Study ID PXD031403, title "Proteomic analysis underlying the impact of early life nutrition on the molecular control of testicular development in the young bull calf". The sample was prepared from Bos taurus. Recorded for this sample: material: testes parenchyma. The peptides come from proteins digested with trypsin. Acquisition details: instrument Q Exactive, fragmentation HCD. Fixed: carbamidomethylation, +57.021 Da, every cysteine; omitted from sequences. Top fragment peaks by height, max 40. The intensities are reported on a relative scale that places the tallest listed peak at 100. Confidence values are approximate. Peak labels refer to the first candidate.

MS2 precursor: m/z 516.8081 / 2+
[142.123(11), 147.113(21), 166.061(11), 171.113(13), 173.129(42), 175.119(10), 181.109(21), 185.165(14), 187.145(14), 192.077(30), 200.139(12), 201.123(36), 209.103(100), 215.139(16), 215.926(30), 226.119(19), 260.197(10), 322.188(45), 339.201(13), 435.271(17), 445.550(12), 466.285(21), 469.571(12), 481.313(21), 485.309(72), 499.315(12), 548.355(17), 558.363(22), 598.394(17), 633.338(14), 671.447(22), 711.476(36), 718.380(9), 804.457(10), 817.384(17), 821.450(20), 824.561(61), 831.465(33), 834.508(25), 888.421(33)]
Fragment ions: 147.11 = y1, 171.11 = a2, 466.29 = y9(2+), 558.36 = y6, 671.45 = y7, 834.51 = y8
Proposed peptides:
1) TPYLALGAVK | 90%
Mods: none | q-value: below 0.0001 | Protein match: Integrin alpha-9 (ITGA9, F1MMH2) | Organism: Bos taurus | Order not fixed by the main ion series: A5-V9
Likely interfering peptide: AHLLLPQLK, 2+, precursor 516.83. Ions: 209.10 = b2, 260.20 = y2, 322.19 = b3, 435.27 = b4, 485.31 = y4, 548.36 = b5, 598.39 = y5, 711.48 = y6, 824.56 = y7